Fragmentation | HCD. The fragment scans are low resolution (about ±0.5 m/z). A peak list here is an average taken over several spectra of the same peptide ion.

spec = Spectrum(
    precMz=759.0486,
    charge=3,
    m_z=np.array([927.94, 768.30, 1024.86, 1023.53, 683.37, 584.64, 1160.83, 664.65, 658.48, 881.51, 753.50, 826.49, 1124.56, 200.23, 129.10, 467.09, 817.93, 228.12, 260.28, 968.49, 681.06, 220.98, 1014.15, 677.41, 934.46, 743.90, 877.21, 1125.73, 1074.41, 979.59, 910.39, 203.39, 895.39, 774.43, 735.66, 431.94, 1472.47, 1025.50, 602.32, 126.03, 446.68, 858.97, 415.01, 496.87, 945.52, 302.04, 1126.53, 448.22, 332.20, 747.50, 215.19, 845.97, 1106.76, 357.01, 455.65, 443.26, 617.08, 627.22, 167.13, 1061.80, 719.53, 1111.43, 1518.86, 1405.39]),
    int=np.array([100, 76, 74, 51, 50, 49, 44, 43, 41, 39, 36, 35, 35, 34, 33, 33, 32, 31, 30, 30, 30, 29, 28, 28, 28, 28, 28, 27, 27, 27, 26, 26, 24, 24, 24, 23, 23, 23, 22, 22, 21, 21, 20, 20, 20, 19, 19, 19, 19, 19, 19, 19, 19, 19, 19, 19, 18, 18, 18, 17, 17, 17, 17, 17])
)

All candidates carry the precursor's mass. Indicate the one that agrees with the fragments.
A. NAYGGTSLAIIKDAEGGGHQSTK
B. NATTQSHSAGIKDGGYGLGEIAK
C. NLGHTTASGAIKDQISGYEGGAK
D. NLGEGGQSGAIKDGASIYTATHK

(C)
Ion types: b and y; matched: 3 for A, 1 for B, 16 for C and 4 for D.

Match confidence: 99%
Assigned peaks: 129.10 = y_1-H2O, 200.23 = a_2 or y_2-H2O, 228.12 = b_2, 332.20 = y_4, 443.26 = y_5-H2O, 455.65 = b_10 2+, 627.22 = y_12 2+, 664.65 = y_20 3+, 677.41 = b_7-H2O or y_21-H2O 3+, 683.37 = y_13 2+, 747.50 = y_15 2+, 768.30 = y_8, 826.49 = y_17 2+ or b_17 2+, 877.21 = y_18 2+, 881.51 = y_9, 910.39 = b_10, 927.94 = y_19 2+, 1023.53 = b_11, 1024.86 = y_21 2+, 1124.56 = y_11, 1125.73 = y_11 iso1